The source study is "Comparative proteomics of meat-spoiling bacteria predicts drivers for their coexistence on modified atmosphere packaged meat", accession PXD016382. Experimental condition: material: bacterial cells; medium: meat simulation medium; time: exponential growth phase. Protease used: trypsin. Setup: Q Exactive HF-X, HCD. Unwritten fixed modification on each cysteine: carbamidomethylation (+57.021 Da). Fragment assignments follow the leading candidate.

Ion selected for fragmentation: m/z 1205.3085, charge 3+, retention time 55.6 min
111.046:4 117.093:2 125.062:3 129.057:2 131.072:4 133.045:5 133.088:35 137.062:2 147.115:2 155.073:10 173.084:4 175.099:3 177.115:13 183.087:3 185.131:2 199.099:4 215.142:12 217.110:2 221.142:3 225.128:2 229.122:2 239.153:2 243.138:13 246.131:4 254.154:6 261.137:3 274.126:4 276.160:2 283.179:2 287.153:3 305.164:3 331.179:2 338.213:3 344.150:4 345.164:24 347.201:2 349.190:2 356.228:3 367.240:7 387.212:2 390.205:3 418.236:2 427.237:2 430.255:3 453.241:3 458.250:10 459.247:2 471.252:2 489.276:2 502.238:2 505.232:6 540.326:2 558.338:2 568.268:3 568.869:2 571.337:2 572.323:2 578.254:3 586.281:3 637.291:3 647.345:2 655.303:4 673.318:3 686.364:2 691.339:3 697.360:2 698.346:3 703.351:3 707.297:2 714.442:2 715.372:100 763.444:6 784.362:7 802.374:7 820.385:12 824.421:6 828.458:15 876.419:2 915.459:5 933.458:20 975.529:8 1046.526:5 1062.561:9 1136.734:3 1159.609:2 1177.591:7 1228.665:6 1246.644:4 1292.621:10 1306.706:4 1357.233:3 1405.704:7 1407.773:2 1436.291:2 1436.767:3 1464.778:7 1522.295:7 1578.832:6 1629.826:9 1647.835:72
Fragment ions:
345.164: b3
828.458: y16(2+)
458.250: b4
1522.295: y31(2+)
1464.778: y30(2+)
1228.665: y24(2+)
1578.832: y32(2+)
133.045: imm. C(cam)
1306.706: y26(2+)
1136.734: y11
1357.233: y27(2+)
430.255: a4
571.337: b5
540.326: y6-H2O
558.338: y6
568.869: y11(2+)
686.364: b6
185.131: b2
147.115: y1
714.442: y7
ID: IACIIDGGTTGVGVESTVLDCSGSQPVILRPGGVTK 0.90
Modified residues: only the fixed ones | Molecular formula: C153H261N43O53S2 | Calculated monoisotopic mass: 3612.8491 Da | Precursor error: +15.1 ppm | Intensity explained: 17% | Backbone bonds with an ion: 13 of 35 | Neutral mass: 3612.904 Da | Residues whose order the peaks leave open: I1-A2, G7-T9, G11-V12, G13-D20, C21-Q25, P26-L29, P31-T35
Apparently also in the isolation window: GVAQALADSDAYSIIGGGDSAAAAEK [z=2] - y2 276.160, y4 418.236, b5 427.237, y5 489.276, y7 647.345, y10 876.419, y12 1046.526, y13 1159.609, y14 1246.644